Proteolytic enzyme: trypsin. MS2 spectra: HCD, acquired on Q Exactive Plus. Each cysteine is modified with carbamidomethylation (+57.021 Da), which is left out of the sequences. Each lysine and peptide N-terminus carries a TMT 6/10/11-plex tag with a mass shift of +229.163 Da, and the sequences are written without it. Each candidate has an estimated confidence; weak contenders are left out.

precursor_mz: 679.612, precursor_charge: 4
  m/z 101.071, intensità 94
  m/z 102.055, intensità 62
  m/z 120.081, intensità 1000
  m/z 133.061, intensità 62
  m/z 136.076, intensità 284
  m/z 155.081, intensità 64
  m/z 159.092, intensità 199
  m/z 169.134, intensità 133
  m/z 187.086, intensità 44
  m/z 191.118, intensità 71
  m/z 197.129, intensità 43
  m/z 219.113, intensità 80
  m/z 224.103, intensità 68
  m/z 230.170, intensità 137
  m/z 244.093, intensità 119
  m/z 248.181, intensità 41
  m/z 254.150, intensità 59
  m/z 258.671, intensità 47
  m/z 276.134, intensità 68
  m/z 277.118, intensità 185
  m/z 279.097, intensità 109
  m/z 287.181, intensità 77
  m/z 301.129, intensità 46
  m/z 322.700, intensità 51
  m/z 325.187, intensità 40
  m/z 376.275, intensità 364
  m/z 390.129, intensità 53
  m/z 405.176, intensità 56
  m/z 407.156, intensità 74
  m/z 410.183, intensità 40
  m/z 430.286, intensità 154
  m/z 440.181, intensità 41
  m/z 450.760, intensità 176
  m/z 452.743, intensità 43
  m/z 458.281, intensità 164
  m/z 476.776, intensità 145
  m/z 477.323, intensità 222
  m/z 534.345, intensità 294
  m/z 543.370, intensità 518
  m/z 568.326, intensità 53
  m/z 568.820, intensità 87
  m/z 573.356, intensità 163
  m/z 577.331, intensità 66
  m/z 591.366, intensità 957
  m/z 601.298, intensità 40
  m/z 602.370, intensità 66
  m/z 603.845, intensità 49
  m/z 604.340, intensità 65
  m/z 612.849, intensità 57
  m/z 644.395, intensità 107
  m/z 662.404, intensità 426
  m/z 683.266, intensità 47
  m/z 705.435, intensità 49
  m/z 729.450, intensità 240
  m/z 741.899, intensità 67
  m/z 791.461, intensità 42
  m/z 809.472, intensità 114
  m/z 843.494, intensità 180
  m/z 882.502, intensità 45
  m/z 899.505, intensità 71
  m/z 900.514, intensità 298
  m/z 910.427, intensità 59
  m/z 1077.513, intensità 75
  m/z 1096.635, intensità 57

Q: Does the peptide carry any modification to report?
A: No, there is none to report.

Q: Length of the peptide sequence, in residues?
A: 21 residues in total.

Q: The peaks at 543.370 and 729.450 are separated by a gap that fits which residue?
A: The spacing of 186.080 matches tryptophan (W), whose residue mass is 186.079.

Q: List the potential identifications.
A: TVLWNGPVGAFEYDQFAGGTK
Reliability: secure

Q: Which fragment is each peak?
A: imm. Q at 101.071, imm. E at 102.055, imm. F at 120.081, imm. Y at 136.076, internal GP at 155.081, imm. W at 159.092, internal PV-28 at 169.134, internal AF-28 at 191.118, internal PV at 197.129, internal AF at 219.113, cleaved tag at 230.170, internal DQ at 244.093, internal GPV at 254.150, y3-18^2 at 258.671, internal QF at 276.134, internal FE at 277.118, internal YD at 279.097, y4-18^2 at 287.181, internal WN at 301.129, y5-18^2 at 322.700, internal PVGA at 325.187, y1 at 376.275, internal GAFE at 405.176, internal YDQ at 407.156, b2 at 430.286, internal FEY at 440.181, y2 at 477.323, y3 at 534.345, b3 at 543.370, y4-18 at 573.356, y4 at 591.366, internal PVGAFE at 601.298, y5-18 at 644.395, y5 at 662.404, b4 at 729.450, y6-18 at 791.461, y6 at 809.472, b5 at 843.494, b6-18 at 882.502, b6 at 900.514, b8 at 1096.635

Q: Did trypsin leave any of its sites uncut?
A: No missed cleavages.